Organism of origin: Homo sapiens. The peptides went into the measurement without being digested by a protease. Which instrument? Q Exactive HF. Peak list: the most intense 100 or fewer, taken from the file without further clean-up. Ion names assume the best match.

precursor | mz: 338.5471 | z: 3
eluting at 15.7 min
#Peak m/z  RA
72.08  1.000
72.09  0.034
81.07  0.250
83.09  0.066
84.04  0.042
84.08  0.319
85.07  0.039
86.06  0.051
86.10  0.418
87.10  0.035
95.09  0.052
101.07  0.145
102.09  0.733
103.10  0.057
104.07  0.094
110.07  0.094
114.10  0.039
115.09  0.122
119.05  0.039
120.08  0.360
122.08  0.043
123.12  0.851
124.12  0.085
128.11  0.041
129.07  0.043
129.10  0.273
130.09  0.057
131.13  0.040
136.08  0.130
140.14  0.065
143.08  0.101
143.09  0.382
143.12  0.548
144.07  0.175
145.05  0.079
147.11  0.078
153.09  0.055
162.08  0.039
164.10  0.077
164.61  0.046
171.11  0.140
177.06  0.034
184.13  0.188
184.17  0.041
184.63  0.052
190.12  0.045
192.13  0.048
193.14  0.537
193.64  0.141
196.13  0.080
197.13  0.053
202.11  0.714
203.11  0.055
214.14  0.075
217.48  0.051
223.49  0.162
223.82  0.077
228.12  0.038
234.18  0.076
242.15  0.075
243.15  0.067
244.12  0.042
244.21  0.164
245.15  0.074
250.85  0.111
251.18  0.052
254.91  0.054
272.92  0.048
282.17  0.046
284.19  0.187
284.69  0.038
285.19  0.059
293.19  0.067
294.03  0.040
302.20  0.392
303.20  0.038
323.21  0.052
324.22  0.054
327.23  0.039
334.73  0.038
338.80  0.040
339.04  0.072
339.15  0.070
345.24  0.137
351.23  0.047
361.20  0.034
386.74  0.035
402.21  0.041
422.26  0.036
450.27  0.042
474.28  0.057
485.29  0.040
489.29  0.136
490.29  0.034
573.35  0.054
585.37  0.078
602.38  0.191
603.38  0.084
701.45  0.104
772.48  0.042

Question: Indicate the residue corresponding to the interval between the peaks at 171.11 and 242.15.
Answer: The spacing comes out at 71.04. That corresponds to alanine (A), residue mass 71.04.

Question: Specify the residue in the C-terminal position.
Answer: Lysine, i.e. K.

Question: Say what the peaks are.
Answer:
  72.08 imm V
  84.08 imm K-NH3
  86.10 imm L/I
  87.10 imm L/I 13C
  129.10 y1-H2O
  130.09 y1-NH3
  143.12 a2
  147.11 y1
  171.11 b2
  242.15 b3
  245.15 y3^2
  351.23 y5^2
  386.74 y6^2
  422.26 y7^2
  489.29 y3
  490.29 y3 13C
  602.38 y4
  603.38 y4 13C
  701.45 y5
  772.48 y6

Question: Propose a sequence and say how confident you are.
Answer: AVAAVLWRK (confidence 0.99)

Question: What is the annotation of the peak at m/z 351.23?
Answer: The peak at m/z 351.23 comes from y5^2, that is, the last 5 residues (VLWRK), charge 2+.

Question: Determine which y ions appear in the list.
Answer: y1, y3, y4, y5, y6 and y7.

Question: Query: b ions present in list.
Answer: b2 and b3.

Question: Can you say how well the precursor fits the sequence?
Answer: m/z calculated: 338.5467. Resulting error: +1.3 ppm.